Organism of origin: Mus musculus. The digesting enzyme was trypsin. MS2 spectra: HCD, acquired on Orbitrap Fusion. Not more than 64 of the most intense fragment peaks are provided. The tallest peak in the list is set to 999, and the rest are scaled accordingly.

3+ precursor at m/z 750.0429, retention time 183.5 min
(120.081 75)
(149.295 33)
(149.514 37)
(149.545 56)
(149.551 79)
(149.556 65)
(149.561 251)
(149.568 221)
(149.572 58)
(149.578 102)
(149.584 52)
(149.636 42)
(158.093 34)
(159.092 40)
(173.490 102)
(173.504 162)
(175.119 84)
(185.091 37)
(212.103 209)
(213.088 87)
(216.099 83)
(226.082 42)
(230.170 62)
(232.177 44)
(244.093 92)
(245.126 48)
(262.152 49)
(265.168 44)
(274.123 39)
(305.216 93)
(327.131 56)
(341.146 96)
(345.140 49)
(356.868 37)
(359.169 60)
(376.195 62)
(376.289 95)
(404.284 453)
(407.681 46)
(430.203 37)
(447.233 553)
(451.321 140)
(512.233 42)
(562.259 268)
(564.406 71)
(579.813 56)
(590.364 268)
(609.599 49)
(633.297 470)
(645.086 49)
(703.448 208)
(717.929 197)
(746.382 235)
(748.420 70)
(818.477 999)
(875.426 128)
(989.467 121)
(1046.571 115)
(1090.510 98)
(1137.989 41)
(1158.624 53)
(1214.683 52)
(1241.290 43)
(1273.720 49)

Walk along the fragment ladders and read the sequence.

The precursor is at m/z 750.0429, its charge is 3+, and its neutral mass is 2247.107 Da.

y-ion ladder, read starting at the C-terminus, from H2O plus a proton (19.018):
y1 175.119: +156.101 = R
y2 262.152: +87.033 = S
y3 376.195: +114.043 = N
y4 447.233: +71.038 = A
y5 562.259: +115.026 = perhaps D
y6 633.297: +71.038 = A
y7 746.382: +113.085 = L/I
y8 875.426: +129.044 = E
y9 989.467: +114.041 = N
y10 1090.510: +101.043 = T
MH+ exceeds the last y ion by 1157.60, corresponding to an unresolved gap

b ions: N-terminus first, starting mass one proton (1.007):
b1 404.284: +403.277 = V with the terminal +304.21
b2 590.364: +186.080 = W
b3 703.448: +113.084 = L/I
b4 818.477: +115.029 = D
b(n) 1158.624: +340.147 = an unresolved gap

These steps get as far as [+304.2071]-VWLD(340.147 Da)TNELA(115.026 Da)ANSR, leaving the gaps open. Leu and Ile weigh the same, so both are written L.

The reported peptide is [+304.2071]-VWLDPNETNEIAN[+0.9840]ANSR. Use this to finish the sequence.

340.147 Da is PNE, whose residues add up to 340.138.
115.026 Da is N[+0.9840], whose residues add up to 115.027.
The whole peptide comes to 2247.109 Da, against 2247.107 measured.

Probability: 99%
Ions assigned:
y1-17	158.09
imm W	159.09
y1	175.12
internal DP-28	185.09
internal PN	212.10
internal DP	213.09
internal TN	216.10
internal NE-18	226.08
internal NE	244.09
y2-17	245.13
y2	262.15
cleaved tag	305.22
internal DPN	327.13
internal PNE	341.15
internal NET	345.14
y3-17	359.17
y3	376.20
a1	376.29
b1	404.28
y4-17	430.20
y4	447.23
y5	562.26
b2	590.36
y6	633.30
b3	703.45
y7	746.38
b4	818.48
y8	875.43
y9	989.47
y10	1090.51
b7	1158.62